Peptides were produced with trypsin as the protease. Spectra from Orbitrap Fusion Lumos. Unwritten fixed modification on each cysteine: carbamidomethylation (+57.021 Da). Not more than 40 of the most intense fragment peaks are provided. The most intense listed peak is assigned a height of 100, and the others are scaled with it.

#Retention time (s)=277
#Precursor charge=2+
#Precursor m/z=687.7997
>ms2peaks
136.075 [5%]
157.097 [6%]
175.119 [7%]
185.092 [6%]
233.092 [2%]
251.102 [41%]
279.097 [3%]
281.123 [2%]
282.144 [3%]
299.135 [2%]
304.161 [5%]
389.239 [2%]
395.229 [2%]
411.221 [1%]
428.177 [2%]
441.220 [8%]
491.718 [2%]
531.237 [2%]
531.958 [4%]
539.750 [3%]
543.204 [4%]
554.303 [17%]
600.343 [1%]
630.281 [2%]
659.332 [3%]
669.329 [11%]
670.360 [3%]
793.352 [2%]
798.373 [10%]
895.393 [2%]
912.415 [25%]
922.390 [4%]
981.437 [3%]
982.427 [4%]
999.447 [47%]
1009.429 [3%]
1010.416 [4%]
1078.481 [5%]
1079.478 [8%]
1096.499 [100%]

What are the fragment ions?
136.075 [Y immonium], 157.097 [int(PS-CO)], 175.119 [y1], 185.092 [int(PS)], 251.102 [a2], 279.097 [b2], 281.123 [int(PSN-H2O)], 299.135 [int(PSN)], 304.161 [y2], 428.177 [int(PSNE)], 441.220 [y3], 491.718 [y8-NH3 2+], 539.750 [y9-H2O 2+], 543.204 [int(PSNED)], 554.303 [y4], 630.281 [y10 2+], 669.329 [y5], 798.373 [y6], 895.393 [y7-NH3], 912.415 [y7], 981.437 [y8-H2O], 982.427 [y8-NH3], 999.447 [y8], 1078.481 [y9-H2O], 1079.478 [y9-NH3], 1096.499 [y9]

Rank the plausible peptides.
DYPSNEDLHER
Assignment confidence: 99%
Other contenders: none in contention

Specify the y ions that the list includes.
y1, y2, y3, y4, y5, y6, y7, y8, y9 and y10.

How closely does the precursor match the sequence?
Since the calculated m/z is 687.7997, the error works out to +0.1 ppm.

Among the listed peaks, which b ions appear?
b2.

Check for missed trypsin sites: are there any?
No, none.